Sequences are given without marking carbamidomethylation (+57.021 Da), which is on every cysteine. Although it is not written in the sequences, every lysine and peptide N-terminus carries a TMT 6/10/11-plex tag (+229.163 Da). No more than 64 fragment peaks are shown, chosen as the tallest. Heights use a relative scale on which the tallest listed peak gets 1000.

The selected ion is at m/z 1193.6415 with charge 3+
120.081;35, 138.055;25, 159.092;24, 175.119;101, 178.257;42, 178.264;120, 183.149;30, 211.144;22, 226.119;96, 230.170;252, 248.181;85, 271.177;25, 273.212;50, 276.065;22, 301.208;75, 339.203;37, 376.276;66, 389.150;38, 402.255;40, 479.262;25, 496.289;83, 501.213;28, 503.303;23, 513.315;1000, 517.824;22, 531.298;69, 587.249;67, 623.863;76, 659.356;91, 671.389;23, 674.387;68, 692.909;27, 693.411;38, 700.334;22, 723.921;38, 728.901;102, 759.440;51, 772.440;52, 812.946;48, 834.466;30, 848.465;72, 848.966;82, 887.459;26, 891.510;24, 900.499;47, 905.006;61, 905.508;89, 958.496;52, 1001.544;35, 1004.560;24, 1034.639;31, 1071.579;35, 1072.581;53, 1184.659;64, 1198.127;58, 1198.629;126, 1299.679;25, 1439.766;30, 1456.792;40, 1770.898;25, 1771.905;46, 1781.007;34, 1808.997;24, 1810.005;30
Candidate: ATEQLQTALRDPAALPTLCDLLASATDPQIR (99%)
Theoretical neutral mass: 3577.8977 Da | Error: +1.4 ppm | Intensity explained: 80% | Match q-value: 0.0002 | Species: Cricetulus griseus | Measured neutral mass: 3577.903 Da
Annotated peaks:
120.081;35 [unknown], 138.055;25 [unknown], 159.092;24 [unknown], 175.119;101 [y1], 178.257;42 [unknown], 178.264;120 [unknown], 183.149;30 [internal-LP-CO], 211.144;22 [internal-LP], 226.119;96 [internal-PQ], 230.170;252 [cleaved tag], 248.181;85 [unknown], 271.177;25 [y2-NH3], 273.212;50 [a1], 276.065;22 [internal-CD], 301.208;75 [b1], 339.203;37 [internal-PQI], 376.276;66 [unknown], 389.150;38 [internal-LCD], 402.255;40 [b2], 479.262;25 [unknown], 496.289;83 [y4-NH3], 501.213;28 [unknown], 503.303;23 [a3], 513.315;1000 [y4], 517.824;22 [unknown], 531.298;69 [b3], 587.249;67 [internal-PTLCD], 623.863;76 [unknown], 659.356;91 [b4], 671.389;23 [b10^2], 674.387;68 [unknown], 692.909;27 [unknown], 693.411;38 [unknown], 700.334;22 [internal-PTLCDL], 723.921;38 [unknown], 728.901;102 [b11^2], 759.440;51 [unknown], 772.440;52 [b5], 812.946;48 [b13^2], 834.466;30 [unknown], 848.465;72 [b14^2], 848.966;82 [b14^2 isotope], 887.459;26 [y8], 891.510;24 [unknown], 900.499;47 [b6], 905.006;61 [b15^2], 905.508;89 [b15^2 isotope], 958.496;52 [y9], 1001.544;35 [b7], 1004.560;24 [unknown], 1034.639;31 [unknown], 1071.579;35 [y10], 1072.581;53 [b8], 1184.659;64 [y11], 1198.127;58 [b20^2], 1198.629;126 [b20^2 isotope], 1299.679;25 [y12], 1439.766;30 [b11-NH3], 1456.792;40 [b11], 1770.898;25 [y16], 1771.905;46 [y16 isotope], 1781.007;34 [a15], 1808.997;24 [b15], 1810.005;30 [b15 isotope]

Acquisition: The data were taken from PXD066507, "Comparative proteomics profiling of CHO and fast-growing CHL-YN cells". The origin of the sample is Cricetulus griseus. Recorded for this sample: tmt channels: CHO-K1-IgG cells, CHL-YN-IgG cells, lung tissue (triplicates); fraction: 12. Proteins were cut into peptides with trypsin. Fragmentation was carried out by HCD, with Orbitrap Fusion Lumos as the instrument.